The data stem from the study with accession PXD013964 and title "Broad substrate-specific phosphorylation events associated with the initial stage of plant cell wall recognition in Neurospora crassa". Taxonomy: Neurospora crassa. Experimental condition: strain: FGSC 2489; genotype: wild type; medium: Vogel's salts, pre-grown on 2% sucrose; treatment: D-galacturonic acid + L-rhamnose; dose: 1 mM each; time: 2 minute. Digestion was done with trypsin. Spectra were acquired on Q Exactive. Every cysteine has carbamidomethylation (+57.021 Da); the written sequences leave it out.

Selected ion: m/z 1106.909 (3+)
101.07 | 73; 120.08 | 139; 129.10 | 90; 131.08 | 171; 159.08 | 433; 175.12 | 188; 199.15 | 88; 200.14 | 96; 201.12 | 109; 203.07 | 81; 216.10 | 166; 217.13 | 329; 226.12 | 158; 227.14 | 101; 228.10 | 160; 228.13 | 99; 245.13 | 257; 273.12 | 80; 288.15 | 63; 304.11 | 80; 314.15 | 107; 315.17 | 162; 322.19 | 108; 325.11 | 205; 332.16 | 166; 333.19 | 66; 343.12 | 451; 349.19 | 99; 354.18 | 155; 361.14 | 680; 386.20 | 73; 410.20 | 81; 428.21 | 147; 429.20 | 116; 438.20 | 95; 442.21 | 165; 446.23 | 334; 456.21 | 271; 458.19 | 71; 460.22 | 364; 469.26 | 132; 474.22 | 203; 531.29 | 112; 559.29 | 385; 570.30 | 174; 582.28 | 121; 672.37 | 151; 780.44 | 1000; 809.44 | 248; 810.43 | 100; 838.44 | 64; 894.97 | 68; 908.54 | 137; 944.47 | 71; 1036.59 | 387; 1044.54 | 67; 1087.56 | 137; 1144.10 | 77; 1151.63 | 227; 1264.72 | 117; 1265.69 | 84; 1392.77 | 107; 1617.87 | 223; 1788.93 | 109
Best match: GTSDIPFSQVISANIGNPQQLDQKPITFFR
Estimated confidence: very strong, 99%
Other contenders: none in contention
Modified residues: none
Elemental formula: C149H232N40O46
Calculated mass: 3317.7044 Da
Backbone bonds with an ion: 16 of 29
Precursor neutral mass: 3317.705 Da
Peak assignments:
101.07: immonium Q
120.08: immonium F
131.08: a(2)
159.08: b(2)
175.12: y(1)
200.14: int QV-CO
201.12: int IS
203.07: int SD
216.10: int SQ
217.13: int PF-CO
226.12: int PQ
228.10: b(3)-H2O
228.13: int QV
245.13: int PF
273.12: int SAN
304.11: int TSD
314.15: int PFS-H2O
315.17: int SQV
322.19: y(2)
332.16: int PFS
333.19: y(5)-H2O^2
343.12: b(4)-H2O
354.18: int PQQ
361.14: b(4)
386.20: int ISAN
446.23: a(5)
456.21: b(5)-H2O
460.22: int PFSQ
469.26: y(3)
474.22: b(5)
559.29: int PFSQV
570.30: y(4)
672.37: int PFSQVI
780.44: y(6)
809.44: y(13)^2
894.97: y(15)^2
908.54: y(7)
1036.59: y(8)
1087.56: y(19)^2
1151.63: y(9)
1264.72: y(10)
1392.77: y(11)
1617.87: y(13)
1788.93: y(15)